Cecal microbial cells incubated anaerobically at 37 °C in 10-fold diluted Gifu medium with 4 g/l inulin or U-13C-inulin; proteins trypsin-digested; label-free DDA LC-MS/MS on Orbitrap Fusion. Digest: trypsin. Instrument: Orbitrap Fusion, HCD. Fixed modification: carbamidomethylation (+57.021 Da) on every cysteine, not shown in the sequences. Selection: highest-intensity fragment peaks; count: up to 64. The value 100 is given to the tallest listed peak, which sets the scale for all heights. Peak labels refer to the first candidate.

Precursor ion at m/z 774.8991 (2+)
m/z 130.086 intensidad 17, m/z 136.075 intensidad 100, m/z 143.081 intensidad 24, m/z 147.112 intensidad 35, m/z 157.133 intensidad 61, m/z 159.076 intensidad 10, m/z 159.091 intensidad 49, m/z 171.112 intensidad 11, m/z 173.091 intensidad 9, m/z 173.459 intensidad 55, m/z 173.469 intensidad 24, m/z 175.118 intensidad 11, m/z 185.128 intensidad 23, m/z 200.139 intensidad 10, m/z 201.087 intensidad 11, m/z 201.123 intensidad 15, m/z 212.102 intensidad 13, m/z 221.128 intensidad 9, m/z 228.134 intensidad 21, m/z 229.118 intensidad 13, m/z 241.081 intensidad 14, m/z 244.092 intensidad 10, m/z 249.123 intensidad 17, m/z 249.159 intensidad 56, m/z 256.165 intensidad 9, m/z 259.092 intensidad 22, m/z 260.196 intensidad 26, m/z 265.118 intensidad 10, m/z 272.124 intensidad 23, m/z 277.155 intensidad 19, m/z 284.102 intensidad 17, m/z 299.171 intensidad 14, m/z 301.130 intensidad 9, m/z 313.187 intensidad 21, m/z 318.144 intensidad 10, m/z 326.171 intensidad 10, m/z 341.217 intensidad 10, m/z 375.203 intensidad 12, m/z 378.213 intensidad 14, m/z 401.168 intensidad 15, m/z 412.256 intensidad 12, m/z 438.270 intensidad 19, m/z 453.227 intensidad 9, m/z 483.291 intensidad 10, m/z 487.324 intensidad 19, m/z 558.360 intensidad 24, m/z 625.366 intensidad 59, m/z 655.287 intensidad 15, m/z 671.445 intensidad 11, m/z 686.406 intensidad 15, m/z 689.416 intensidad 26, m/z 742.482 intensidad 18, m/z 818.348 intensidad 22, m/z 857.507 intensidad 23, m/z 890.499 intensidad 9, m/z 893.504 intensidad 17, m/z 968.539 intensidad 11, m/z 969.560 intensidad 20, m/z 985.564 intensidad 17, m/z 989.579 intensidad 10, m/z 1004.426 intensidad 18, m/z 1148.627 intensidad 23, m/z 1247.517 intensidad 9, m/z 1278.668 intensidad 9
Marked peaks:
- y1 +K, 147.112
- y2 +L, 260.196
- y4 +NL, 487.324
- y5 +A, 558.360
- y6 +L, 671.445
- y7 +A, 742.482
- y8 +D, 857.507
- y9 +Q, 985.564
- y10 +Y, 1148.627
- b2 +AA, 143.081
- b3 +E, 272.124
- b4 +E, 401.168
- y1-NH3, 130.086
- y9-NH3, 968.539
- internal ALA, 256.165
- internal LAN, 299.171
- internal NLL, 341.217
- internal LANL, 412.256
- immonium Y, 136.075
Putative peptide: AAEEYQDALANLLK [toss-up]; or AAEEYQDALANILK [toss-up]